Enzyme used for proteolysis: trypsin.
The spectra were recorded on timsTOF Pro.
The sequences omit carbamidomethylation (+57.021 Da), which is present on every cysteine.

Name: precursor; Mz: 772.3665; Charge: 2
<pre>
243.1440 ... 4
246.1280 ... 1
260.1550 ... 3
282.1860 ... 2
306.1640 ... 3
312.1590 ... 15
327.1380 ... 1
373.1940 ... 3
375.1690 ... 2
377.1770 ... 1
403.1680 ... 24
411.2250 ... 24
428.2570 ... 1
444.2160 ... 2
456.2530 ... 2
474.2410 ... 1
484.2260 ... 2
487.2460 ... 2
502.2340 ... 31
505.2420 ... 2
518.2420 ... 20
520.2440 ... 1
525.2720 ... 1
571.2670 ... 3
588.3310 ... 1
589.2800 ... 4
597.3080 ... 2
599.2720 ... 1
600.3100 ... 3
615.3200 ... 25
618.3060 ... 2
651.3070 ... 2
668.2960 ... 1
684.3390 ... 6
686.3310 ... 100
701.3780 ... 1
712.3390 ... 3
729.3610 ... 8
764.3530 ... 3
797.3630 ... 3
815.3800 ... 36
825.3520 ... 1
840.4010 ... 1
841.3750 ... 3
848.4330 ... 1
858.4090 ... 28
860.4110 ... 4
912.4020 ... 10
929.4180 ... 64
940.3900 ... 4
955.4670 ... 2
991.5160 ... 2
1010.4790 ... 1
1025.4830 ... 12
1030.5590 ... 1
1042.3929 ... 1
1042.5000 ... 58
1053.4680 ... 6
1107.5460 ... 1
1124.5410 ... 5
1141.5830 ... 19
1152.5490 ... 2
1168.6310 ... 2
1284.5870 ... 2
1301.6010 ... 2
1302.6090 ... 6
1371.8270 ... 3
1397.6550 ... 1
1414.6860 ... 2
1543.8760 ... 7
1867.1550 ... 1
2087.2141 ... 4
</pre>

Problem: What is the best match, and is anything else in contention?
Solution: (ac)-SLCVLNEPAPDMR
Confidence: 99%

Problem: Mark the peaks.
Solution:
306.1640	y_2
373.1940	int LCV
375.1690	a_3
403.1680	b_3
474.2410	a_4
484.2260	b_4-H2O
502.2340	b_4
518.2420	y_4
571.2670	y_5-H2O
589.2800	y_5
597.3080	b_5-H2O
615.3200	b_5
651.3070	y_11 2+
686.3310	y_6
712.3390	b_6-NH3
729.3610	b_6
797.3630	y_7-H2O
815.3800	y_7
840.4010	b_7-H2O
841.3750	b_7-NH3
858.4090	b_7
912.4020	y_8-NH3
929.4180	y_8
955.4670	b_8
1025.4830	y_9-NH3
1042.5000	y_9
1124.5410	y_10-NH3
1141.5830	y_10
1284.5870	y_11-NH3
1301.6010	y_11
1397.6550	y_12-NH3
1414.6860	y_12